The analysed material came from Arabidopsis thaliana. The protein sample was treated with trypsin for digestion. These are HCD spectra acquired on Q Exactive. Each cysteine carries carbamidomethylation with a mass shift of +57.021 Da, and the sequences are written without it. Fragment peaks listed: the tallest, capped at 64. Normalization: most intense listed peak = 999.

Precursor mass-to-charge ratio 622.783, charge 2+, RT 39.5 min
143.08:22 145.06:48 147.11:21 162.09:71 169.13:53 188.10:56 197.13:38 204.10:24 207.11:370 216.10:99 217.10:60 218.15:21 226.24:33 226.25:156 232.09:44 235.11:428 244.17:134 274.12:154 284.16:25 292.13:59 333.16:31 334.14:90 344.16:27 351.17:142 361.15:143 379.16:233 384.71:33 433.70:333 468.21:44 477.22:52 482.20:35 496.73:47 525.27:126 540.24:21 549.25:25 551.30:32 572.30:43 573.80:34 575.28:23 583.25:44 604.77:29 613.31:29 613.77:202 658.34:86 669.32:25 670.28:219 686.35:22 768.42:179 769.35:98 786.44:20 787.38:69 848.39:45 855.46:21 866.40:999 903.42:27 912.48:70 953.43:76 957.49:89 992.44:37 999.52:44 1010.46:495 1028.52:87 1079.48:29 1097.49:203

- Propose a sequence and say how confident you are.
  FSGSPVSTGT[Phospho]PK (0.95)

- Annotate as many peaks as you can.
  [(145.06, "internal-SG"), (147.11, "y1"), (169.13, "internal-PV-CO"), (197.13, "internal-PV"), (207.11, "a2"), (217.10, "b2-H2O"), (232.09, "internal-SGS"), (235.11, "b2"), (244.17, "y2"), (274.12, "b3-H2O"), (284.16, "internal-SPV"), (292.13, "b3"), (351.17, "a4"), (361.15, "b4-H2O"), (379.16, "b4"), (384.71, "y8-H3PO4++"), (433.70, "y8++"), (468.21, "y9-H2O++"), (477.22, "y9++"), (482.20, "y4"), (496.73, "y10-H2O++"), (540.24, "y11-H2O++"), (549.25, "y11++"), (572.30, "y6-H3PO4"), (575.28, "b6"), (583.25, "y5"), (613.77, "precursor-H2O++"), (670.28, "y6"), (768.42, "y8-H3PO4"), (769.35, "y7"), (848.39, "y8-H2O"), (855.46, "y9-H3PO4"), (866.40, "y8"), (903.42, "b10-H3PO4"), (912.48, "y10-H3PO4"), (953.43, "y9"), (992.44, "y10-H2O"), (999.52, "y11-H3PO4"), (1010.46, "y10"), (1079.48, "y11-H2O"), (1097.49, "y11")]

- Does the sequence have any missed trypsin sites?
  Zero.